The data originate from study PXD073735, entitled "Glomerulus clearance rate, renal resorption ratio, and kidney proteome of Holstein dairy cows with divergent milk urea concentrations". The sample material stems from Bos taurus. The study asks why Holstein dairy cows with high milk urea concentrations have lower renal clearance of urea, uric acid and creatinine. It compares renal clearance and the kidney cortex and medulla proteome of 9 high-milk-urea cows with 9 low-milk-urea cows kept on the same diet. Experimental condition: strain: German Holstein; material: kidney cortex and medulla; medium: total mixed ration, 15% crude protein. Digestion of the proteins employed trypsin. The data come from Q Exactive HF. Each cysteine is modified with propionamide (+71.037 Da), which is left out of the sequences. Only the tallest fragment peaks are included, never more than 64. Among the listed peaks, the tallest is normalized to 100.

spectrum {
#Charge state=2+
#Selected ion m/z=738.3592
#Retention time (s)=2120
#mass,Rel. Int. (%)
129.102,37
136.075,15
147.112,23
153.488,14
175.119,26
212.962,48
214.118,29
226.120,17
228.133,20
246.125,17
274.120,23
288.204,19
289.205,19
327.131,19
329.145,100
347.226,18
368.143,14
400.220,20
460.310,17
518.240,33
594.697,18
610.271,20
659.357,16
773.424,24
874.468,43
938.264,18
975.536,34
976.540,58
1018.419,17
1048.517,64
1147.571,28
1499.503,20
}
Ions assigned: y1 147.112, y7 773.424, y8 874.468, y9 1048.517, y10 1147.571, b2 214.118, b3 329.145, y1-H2O 129.102
Proposed peptides: {"VNDVCTNGQDLVK": "very high"}
Formula: C60H102N18O23S
Explained intensity: 39%
Bonds covered: 6 of 12
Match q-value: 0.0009
Protein's organism: Bos taurus